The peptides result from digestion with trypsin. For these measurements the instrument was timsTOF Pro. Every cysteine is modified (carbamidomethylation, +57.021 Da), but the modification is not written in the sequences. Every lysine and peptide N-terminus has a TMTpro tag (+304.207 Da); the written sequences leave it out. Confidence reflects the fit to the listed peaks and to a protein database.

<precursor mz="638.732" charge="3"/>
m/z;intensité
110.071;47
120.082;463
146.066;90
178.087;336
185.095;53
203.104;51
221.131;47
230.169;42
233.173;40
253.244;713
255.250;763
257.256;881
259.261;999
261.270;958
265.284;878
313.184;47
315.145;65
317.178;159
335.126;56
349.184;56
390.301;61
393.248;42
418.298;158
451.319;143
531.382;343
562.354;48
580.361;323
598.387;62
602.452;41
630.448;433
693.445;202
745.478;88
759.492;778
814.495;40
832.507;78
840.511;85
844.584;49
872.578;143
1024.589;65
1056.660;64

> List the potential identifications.
ILVELTTFLEK (99%)

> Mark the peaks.
120.082 [imm(F)] | 390.301 [a1] | 418.298 [b1] | 451.319 [y1] | 531.382 [b2] | 562.354 [y2-18] | 580.361 [y2] | 602.452 [a3] | 630.448 [b3] | 693.445 [y3] | 759.492 [b4] | 840.511 [y4] | 844.584 [a5] | 872.578 [b5] | 1024.589 [y6-18] | 1056.660 [b7-18]

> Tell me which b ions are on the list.
b1, b2, b3, b4 and b5.

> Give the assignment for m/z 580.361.
Assignment for m/z 580.361: y2, i.e. the last 2 residues (EK), charge 1+.